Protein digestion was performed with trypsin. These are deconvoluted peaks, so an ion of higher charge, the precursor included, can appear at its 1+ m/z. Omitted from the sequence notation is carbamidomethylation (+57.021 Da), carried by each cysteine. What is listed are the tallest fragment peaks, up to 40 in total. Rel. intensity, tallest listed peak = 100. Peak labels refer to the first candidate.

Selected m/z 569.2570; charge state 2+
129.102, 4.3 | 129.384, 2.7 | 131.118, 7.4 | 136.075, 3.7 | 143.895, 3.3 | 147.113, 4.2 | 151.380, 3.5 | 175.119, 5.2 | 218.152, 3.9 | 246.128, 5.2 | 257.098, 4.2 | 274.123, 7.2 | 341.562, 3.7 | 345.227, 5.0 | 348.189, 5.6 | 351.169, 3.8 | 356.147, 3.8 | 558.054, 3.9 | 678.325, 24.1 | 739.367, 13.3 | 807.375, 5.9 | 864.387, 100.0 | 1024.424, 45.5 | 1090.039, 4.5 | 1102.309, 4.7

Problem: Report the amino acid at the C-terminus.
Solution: Arginine (R).

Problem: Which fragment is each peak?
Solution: {"175.119": "y1", "345.227": "y3", "678.325": "y6", "807.375": "y7", "864.387": "y8", "1024.424": "y9", "274.123": "b2", "246.128": "a2"}

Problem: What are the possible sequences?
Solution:
1. ICGESMDAVR (near certain, 99%)

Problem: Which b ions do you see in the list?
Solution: b2.

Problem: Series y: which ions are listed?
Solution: y1, y3, y6, y7, y8 and y9.

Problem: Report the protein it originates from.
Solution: Fragile X mental retardation syndrome-related protein 1 (LOC113496729, A0A7E5VU29, Trichoplusia ni), residues 266 to 275.